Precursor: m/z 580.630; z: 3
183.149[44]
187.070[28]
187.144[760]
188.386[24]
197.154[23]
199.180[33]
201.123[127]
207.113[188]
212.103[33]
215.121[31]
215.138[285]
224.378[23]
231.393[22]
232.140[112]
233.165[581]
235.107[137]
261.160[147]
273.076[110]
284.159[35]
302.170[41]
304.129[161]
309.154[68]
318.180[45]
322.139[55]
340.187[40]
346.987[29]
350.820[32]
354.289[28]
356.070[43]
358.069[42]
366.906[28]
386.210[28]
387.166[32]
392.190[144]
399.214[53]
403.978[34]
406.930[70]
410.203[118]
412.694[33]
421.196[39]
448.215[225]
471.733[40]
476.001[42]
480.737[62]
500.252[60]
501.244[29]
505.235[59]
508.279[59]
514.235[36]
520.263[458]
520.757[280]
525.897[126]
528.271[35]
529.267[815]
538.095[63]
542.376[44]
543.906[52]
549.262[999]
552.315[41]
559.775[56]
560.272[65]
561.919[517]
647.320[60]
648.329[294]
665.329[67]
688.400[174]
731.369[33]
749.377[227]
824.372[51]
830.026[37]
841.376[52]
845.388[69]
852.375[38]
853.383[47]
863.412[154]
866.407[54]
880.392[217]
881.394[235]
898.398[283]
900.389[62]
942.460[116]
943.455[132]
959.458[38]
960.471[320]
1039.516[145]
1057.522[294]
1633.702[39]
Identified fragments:
m/z 448.215: y_4
m/z 549.262: y_5 +T
m/z 648.329: y_6 +V
m/z 749.377: y_7 +T
m/z 863.412: y_8 +N
m/z 960.471: y_9 +P
m/z 480.737: y_9^2
m/z 1057.522: y_10 +P
m/z 529.267: y_10^2
m/z 215.138: b_2 +TL
m/z 302.170: b_3 +S
m/z 731.369: y_7-18
m/z 942.460: y_9-18
m/z 471.733: y_9-18^2
m/z 1039.516: y_10-18
m/z 520.263: y_10-18^2
m/z 520.757: y_10-17^2
m/z 284.159: b_3-18
m/z 665.329: b_6-18
m/z 187.144: a_2
m/z 201.123: internal LS
m/z 207.113: internal SF-28
m/z 212.103: internal PN
m/z 235.107: internal SF
m/z 304.129: internal SFS-18
m/z 309.154: internal PPN
m/z 322.139: internal SFS
m/z 410.203: internal PPNT
Candidate: TLSFSFPPNTVTGSER, high, 99%
Mods: none; Formula: C77H118N20O26; Calculated monoisotopic mass: 1738.8526 Da; Bond coverage: 9 of 15; Protein: CD109 antigen (CD109, Q6YHK3); Residues: 879-894; Neutral mass: 1738.868 Da; Residues the ladder does not order: T1-L2, F4-F6, G13-R16

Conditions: In terms of species, the sample is from Homo sapiens. The sample: material: exosomes (extracellular vesicles) from AML blasts; clinical group: acute myeloid leukemia; method: LC-MS/MS, Q Exactive. The proteins had been digested by trypsin. Acquired with HCD fragmentation.